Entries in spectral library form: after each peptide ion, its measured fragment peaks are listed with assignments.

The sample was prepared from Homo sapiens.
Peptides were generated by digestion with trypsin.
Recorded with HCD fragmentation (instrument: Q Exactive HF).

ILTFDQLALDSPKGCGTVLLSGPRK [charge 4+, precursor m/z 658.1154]
187.144, 10% internal LT-CO | 199.181, 100% a_2 | 201.124, 8% internal TV |
202.085, 6% | 214.155, 7% | 215.139, 12% internal LT |
221.129, 73% internal TF-CO | 226.155, 6% internal PK | 227.176, 44% b_2 |
244.093, 15% internal DQ | 249.124, 17% internal TF | 302.961, 28% |
328.224, 8% b_3 | 329.201, 8% y_6++ | 357.176, 7% internal DQL |
364.149, 14% internal TFD | 381.178, 8% | 385.745, 7% y_7++ |
391.160, 10% internal FDQ | 402.697, 11% | 416.226, 13% |
457.290, 22% y_4 | 492.213, 7% internal TFDQ | 528.325, 10% |
529.312, 7% | 544.324, 52% y_5 | 587.282, 7% |
668.409, 15% | 680.716, 6% y_20+++ | 686.906, 9% |
687.415, 11% | 700.381, 10% | 706.907, 16% y_14++ |
719.052, 10% y_21+++ | 719.387, 20% y_21+++ iso1 | 750.418, 20% b_14++ |
768.077, 12% y_22+++ | 768.746, 7% | 770.484, 21% y_7 |
791.983, 95% | 801.761, 13% y_23+++ | 804.376, 11% |
807.937, 33% y_16++ | 822.396, 7% | 823.415, 7% |
848.523, 11% | 864.478, 37% y_17++ | 878.478, 8% |
899.995, 73% y_18++ | 935.484, 15% | 940.482, 6% |
956.539, 43% y_19++ | 960.512, 7% | 1012.562, 11% |
1020.557, 11% y_20++ | 1021.570, 12% | 1025.010, 8% |
1048.562, 8% | 1060.032, 8% | 1070.083, 6% |
1078.083, 57% y_21++ | 1151.618, 10% y_22++ | 1152.109, 17% |
1187.661, 11% y_12
Certainty: firm

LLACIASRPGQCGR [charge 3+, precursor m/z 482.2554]
110.072, 3% | 120.081, 4% | 129.103, 7% |
136.076, 6% | 141.997, 3% | 157.134, 3% |
169.276, 3% | 175.120, 5% y_1 | 178.053, 5% |
185.634, 3% | 199.181, 37% a_2 | 207.113, 2% |
209.714, 2% | 227.175, 13% b_2 | 282.883, 3% |
288.136, 3% internal LAC | 302.955, 26% | 349.205, 5% |
359.177, 2% internal ACIA | 466.228, 7% y_9++ | 522.771, 5% y_10++ |
574.278, 18% y_11++ | 575.273, 5% | 587.318, 4% |
601.288, 5% y_12-NH3++ | 609.796, 100% y_12++ | 617.282, 9% y_6 |
622.834, 3% | 666.338, 21% y_13++ | 668.321, 3% |
843.389, 5% y_8-NH3 | 914.422, 5% y_9-NH3 | 1325.952, 3%
Certainty: firm